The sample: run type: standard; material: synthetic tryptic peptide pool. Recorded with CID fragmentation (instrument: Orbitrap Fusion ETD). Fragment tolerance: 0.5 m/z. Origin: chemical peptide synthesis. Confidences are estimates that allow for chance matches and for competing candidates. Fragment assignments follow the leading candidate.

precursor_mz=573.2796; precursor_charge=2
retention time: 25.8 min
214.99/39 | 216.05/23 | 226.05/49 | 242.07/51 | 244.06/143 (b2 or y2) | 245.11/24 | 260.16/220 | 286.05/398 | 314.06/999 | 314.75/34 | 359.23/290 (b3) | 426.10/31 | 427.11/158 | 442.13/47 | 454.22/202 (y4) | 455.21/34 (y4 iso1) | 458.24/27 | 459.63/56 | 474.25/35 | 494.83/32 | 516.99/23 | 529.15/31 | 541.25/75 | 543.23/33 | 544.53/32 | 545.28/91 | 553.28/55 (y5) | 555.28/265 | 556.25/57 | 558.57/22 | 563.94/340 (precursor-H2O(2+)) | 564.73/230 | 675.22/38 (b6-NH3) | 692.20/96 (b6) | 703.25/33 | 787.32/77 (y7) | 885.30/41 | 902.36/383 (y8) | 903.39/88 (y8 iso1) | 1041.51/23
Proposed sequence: NEDSM[Oxidation]VPLPK [near certain, 99%]
Chemical formula: C48H80N12O18S; Monoisotopic mass: 1144.5434 Da; Error: +1.1 ppm; Explained intensity: 35%; Bond coverage: 4 of 9; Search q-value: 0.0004; Peptide ends: one end was not made by the enzyme; Stretches of unproven order: N1-E2, S4-M5, P7-K10